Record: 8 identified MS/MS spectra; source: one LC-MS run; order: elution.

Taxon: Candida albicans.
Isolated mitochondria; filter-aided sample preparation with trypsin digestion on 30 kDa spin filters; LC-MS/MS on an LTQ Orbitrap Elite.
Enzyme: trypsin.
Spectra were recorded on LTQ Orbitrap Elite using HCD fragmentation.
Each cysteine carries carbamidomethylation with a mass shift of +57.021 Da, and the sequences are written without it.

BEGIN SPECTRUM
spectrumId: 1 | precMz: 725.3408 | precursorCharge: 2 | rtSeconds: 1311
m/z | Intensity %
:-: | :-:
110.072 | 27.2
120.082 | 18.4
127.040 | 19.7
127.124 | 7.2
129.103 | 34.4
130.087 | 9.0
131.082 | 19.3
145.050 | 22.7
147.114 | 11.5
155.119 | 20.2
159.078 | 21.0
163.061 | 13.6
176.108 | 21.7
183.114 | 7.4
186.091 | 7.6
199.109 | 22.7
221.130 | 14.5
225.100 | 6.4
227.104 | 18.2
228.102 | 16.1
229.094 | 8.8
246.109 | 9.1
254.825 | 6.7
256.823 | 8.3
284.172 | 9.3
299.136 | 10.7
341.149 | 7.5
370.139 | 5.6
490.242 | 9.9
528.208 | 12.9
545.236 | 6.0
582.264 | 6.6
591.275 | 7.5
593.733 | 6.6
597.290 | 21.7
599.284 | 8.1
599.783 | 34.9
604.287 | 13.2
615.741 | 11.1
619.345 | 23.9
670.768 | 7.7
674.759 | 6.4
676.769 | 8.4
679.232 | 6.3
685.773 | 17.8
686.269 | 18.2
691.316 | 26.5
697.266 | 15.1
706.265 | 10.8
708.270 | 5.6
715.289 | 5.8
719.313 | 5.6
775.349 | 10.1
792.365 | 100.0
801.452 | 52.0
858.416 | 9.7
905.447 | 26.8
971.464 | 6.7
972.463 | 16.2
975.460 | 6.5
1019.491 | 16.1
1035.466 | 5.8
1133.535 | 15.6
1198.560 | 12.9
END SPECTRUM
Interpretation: SASANNITSNSNNR
Reliability: 99%
Intensity explained: 32% | Cleavages seen: 9 of 13 | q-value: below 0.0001 | Order taken from the database: S1-A2, S11-R14
Peak assignments:
y4+ 490.242
y5+ 604.287
y6+ 691.316
y7+ 792.365
y8+ 905.447
y9+ 1019.491
y10+ 1133.535
b2+ 159.078
b3+ 246.109
b6+ 545.236
y7-NH3+ 775.349
b3-H2O+ 228.102
b4-H2O+ 299.136
b6-NH3+ 528.208
a2+ 131.082

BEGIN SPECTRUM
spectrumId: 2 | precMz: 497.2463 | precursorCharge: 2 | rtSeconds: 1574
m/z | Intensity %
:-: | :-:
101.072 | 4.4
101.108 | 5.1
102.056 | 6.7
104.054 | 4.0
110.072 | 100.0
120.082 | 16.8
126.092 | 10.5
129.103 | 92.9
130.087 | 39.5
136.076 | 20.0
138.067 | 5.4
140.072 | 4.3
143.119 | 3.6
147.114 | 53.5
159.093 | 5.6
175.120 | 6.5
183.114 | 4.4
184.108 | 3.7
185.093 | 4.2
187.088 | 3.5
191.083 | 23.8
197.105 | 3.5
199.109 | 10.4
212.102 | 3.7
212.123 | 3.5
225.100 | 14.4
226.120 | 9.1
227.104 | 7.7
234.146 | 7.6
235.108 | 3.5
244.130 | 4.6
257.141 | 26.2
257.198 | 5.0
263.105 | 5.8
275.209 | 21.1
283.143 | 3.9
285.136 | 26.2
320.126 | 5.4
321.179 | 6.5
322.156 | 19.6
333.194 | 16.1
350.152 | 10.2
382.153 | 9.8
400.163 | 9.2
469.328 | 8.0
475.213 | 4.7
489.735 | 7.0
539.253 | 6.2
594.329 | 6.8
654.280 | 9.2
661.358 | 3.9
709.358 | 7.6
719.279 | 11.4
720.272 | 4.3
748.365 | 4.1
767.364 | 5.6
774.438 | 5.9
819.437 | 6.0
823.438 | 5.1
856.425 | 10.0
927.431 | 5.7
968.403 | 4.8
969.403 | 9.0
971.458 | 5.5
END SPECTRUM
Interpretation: HFDFGDKK
Reliability: 99%
Intensity explained: 59% | Cleavages seen: 5 of 7 | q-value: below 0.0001 | Order taken from the database: F4-D6
Peak assignments:
y1+ 147.114
y2+ 275.209
y5+ 594.329
y6+ 709.358
y7+ 856.425
b2+ 285.136
b3+ 400.163
b6+ 719.279
y1-H2O+ 129.103
y1-NH3+ 130.087
y2-H2O+ 257.198
b3-H2O+ 382.153
a2+ 257.141
int(FD-CO) 235.108
int(DK) 244.130
int(FD) 263.105
int(DFG) 320.126
immonium K 101.108
immonium H 110.072
immonium F 120.082

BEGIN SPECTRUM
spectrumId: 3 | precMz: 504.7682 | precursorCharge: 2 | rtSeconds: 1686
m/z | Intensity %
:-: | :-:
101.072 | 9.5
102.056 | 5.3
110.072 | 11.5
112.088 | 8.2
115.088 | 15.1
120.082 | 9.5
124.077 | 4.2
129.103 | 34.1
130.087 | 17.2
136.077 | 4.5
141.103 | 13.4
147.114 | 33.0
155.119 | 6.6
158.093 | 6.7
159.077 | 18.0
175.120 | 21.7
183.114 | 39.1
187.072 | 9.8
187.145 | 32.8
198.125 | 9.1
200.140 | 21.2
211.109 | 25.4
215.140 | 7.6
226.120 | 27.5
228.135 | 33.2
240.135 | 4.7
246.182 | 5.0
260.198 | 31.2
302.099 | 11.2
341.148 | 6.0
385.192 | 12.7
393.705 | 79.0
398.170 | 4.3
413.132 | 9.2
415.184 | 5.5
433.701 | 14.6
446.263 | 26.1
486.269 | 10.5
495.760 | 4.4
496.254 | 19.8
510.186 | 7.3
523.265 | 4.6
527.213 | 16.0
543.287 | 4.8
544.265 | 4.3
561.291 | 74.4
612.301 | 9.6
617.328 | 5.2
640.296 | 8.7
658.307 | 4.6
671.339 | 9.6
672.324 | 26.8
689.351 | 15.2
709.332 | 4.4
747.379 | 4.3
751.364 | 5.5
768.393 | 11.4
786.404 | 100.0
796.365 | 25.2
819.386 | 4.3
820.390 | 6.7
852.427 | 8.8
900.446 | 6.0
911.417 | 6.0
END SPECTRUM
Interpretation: RSLEFNSR
Reliability: 90%
Intensity explained: 10% | Cleavages seen: 4 of 7 | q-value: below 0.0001 | Order taken from the database: S2-E4, F5-N6
Peak assignments:
y1+ 175.120
y4+ 523.265
y7+ 852.427
b4+ 486.269
b6+ 747.379
y1-NH3+ 158.093
prec-H2O++ 495.760
prec-NH3++ 496.254
immonium E 102.056
immonium R-NH3 112.088
immonium F 120.082

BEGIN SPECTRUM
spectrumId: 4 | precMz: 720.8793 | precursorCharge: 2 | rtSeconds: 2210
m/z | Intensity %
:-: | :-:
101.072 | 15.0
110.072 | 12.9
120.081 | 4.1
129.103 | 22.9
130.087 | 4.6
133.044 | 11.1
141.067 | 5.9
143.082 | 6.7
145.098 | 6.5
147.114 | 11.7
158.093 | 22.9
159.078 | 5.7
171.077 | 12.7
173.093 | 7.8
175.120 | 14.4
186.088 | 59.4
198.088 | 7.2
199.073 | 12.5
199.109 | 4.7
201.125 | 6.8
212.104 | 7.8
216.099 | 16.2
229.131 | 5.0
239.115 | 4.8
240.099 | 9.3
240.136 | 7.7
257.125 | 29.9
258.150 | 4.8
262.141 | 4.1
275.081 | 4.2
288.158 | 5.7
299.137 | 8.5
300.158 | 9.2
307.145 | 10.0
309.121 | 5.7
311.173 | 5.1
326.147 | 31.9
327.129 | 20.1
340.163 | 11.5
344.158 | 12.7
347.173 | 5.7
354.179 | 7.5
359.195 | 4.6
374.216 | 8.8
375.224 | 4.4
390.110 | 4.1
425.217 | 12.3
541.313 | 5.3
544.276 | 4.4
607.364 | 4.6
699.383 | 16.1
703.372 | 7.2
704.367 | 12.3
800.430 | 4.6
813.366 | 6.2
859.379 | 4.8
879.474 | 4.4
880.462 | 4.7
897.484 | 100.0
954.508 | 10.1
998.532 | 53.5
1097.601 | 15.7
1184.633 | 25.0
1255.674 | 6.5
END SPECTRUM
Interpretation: NAASVTPTPVEAQR
Reliability: 99%
Intensity explained: 66% | Cleavages seen: 9 of 13 | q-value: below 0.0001 | Order taken from the database: N1-A2, P9-E11, A12-Q13
Peak assignments:
y1+ 175.120
y3+ 374.216
y6+ 699.383
y7+ 800.430
y8+ 897.484
y9+ 998.532
y10+ 1097.601
y11+ 1184.633
y12+ 1255.674
b2+ 186.088
b3+ 257.125
b4+ 344.158
b6+ 544.276
y8-H2O+ 879.474
y8-NH3+ 880.462
b3-H2O+ 239.115
b3-NH3+ 240.099
b4-H2O+ 326.147
b4-NH3+ 327.129
b5-H2O+ 425.217
a2+ 158.093
a3+ 229.131
int(AS-H2O) 141.067
int(AA) 143.082
int(AS) 159.078
int(TP) 199.109
int(VT) 201.125
int(SVT) 288.158
int(TPT) 300.158
int(ASVT) 359.195
immonium Q 101.072

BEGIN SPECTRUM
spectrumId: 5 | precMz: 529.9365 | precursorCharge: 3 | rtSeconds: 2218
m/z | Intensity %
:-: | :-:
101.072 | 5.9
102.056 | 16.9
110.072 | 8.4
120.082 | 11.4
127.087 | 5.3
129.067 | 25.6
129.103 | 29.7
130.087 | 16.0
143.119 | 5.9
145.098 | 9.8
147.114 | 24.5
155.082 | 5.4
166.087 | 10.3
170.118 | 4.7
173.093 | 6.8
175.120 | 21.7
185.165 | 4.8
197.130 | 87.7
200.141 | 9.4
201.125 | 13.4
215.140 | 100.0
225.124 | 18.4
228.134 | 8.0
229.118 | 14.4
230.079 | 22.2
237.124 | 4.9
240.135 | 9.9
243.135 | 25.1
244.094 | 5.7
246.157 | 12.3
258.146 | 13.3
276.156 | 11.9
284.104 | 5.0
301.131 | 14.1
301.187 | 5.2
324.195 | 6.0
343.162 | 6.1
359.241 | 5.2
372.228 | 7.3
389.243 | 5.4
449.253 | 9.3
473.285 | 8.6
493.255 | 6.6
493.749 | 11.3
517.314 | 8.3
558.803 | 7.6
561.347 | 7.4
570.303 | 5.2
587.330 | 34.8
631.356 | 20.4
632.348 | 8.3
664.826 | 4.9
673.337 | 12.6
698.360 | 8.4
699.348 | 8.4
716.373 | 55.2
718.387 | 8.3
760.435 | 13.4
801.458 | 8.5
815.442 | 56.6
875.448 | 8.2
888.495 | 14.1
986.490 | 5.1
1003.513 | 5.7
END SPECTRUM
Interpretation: EIDNIQDKNEIEK
Reliability: 99%
Intensity explained: 35% | Cleavages seen: 7 of 12 | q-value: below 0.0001 | Order taken from the database: E1-I2, D3-N4, D7-E10
Peak assignments:
y1+ 147.114
y2+ 276.156
y3+ 389.243
y7+ 875.448
y8+ 1003.513
y9++ 558.803
y11++ 673.337
b2+ 243.135
y1-H2O+ 129.103
y1-NH3+ 130.087
y2-H2O+ 258.146
y8-NH3+ 986.490
y8-H2O++ 493.255
y8-NH3++ 493.749
y11-NH3++ 664.826
b2-H2O+ 225.124
a1+ 102.056
a2+ 215.140
int(IDN) 343.162
immonium Q 101.072
Probably co-isolated: ATSGINGALTR/2 at m/z 530.79, with b2+ 173.093, y1+ 175.120, y5+ 517.314, y6+ 631.356, y8+ 801.458, y9+ 888.495

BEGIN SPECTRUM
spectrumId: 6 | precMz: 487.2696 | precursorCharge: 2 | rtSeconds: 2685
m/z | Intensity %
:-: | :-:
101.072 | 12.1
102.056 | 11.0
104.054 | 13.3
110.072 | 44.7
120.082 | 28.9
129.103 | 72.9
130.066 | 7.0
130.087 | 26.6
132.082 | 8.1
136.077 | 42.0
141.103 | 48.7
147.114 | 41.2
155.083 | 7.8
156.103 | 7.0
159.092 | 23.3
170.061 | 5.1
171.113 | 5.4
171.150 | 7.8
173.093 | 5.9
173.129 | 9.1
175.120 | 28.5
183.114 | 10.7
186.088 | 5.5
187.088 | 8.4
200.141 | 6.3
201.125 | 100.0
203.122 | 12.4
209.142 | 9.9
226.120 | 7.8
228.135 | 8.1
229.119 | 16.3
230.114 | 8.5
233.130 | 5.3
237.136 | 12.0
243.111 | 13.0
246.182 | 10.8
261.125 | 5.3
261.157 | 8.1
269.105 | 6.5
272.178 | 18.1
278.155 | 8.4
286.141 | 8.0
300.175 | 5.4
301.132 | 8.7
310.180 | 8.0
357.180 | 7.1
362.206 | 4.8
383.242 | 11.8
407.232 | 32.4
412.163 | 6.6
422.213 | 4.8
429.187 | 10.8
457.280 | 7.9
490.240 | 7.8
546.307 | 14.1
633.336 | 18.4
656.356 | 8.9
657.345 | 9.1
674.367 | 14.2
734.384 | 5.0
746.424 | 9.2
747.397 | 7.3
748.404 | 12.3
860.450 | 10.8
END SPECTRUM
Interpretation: LWQYHVK
Reliability: 99%
Intensity explained: 37% | Cleavages seen: 6 of 6 | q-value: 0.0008 | Order taken from the database: none
Peak assignments:
y1+ 147.114
y2+ 246.182
y3+ 383.242
y4+ 546.307
y5+ 674.367
y6+ 860.450
b2+ 300.175
y1-H2O+ 129.103
y1-NH3+ 130.087
y5-NH3+ 657.345
y6-NH3++ 422.213
a2+ 272.178
immonium Q 101.072
immonium H 110.072
immonium Y 136.077
immonium W 159.092

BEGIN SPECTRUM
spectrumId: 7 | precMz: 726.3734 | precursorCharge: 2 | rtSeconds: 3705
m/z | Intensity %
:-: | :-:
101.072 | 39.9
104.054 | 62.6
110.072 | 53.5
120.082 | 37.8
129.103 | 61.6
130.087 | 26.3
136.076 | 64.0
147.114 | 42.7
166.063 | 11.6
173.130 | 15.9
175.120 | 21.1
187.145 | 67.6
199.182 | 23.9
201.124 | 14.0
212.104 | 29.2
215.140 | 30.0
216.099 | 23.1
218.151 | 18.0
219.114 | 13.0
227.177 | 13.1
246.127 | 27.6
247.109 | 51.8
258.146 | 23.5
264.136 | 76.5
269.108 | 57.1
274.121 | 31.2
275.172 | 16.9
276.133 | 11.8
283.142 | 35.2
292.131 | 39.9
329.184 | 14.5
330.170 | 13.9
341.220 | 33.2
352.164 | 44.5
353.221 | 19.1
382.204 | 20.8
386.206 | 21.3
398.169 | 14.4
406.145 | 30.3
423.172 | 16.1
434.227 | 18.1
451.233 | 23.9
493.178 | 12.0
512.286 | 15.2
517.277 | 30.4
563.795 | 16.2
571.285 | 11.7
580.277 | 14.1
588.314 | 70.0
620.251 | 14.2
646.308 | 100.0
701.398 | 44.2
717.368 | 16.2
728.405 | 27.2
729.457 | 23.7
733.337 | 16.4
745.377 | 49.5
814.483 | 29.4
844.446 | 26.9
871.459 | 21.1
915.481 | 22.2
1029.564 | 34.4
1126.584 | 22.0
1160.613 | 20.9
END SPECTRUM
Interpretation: QYMSQLIANQQK
Reliability: 99%
Intensity explained: 46% | Cleavages seen: 8 of 11 | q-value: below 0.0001 | Order taken from the database: Q1-Y2, S4-Q5, N9-Q10
Peak assignments:
y1+ 147.114
y2+ 275.172
y4+ 517.277
y5+ 588.314
y6+ 701.398
y7+ 814.483
y10+ 1160.613
b2+ 292.131
b3+ 423.172
y1-H2O+ 129.103
y1-NH3+ 130.087
y2-NH3+ 258.146
y3-NH3+ 386.206
y5-NH3+ 571.285
b2-H2O+ 274.121
b3-NH3+ 406.145
b4-NH3+ 493.178
b5-H2O+ 620.251
b6-H2O+ 733.337
a1+ 101.072
a2+ 264.136
prec-H2O++ 717.368
int(LI-CO) 199.182
int(SQ) 216.099
int(LI) 227.177
int(SQL) 329.184
immonium M 104.054
immonium Y 136.076

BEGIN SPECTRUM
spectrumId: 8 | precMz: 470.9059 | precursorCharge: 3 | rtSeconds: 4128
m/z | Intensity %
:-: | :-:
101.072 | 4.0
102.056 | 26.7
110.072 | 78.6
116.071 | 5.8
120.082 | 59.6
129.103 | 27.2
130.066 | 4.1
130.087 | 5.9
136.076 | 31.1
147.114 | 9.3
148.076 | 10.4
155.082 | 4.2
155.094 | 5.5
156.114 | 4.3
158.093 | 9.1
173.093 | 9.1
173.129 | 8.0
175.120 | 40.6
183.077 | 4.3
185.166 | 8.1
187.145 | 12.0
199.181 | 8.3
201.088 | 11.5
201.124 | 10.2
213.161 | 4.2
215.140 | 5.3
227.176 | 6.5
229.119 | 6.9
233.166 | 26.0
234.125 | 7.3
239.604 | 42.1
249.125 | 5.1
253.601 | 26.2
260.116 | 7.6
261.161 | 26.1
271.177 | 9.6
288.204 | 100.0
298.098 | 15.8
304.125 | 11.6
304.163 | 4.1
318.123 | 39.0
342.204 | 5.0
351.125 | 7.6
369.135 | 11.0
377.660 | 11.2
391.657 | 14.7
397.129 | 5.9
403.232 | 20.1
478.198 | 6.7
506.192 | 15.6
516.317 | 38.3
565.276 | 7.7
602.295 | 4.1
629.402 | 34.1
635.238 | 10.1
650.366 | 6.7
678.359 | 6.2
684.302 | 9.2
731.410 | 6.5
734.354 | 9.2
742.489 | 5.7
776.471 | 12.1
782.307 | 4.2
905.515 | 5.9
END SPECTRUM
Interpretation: HCAHEFILDLR
Reliability: 99%
Intensity explained: 68% | Cleavages seen: 9 of 10 | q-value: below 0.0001 | Order taken from the database: H1-C2
Peak assignments:
y1+ 175.120
y2+ 288.204
y3+ 403.232
y4+ 516.317
y5+ 629.402
y6+ 776.471
y7+ 905.515
b2+ 298.098
b3+ 369.135
b4+ 506.192
b4++ 253.601
b5+ 635.238
b5++ 318.123
b6+ 782.307
b6++ 391.657
y1-NH3+ 158.093
y2-NH3+ 271.177
b3-H2O+ 351.125
a4+ 478.198
int(IL-CO) 199.181
int(LD-CO) 201.124
int(IL) 227.176
int(LD) 229.119
int(FI-CO) 233.166
int(FI) 261.161
int(ILD) 342.204
immonium E 102.056
immonium H 110.072
immonium F 120.082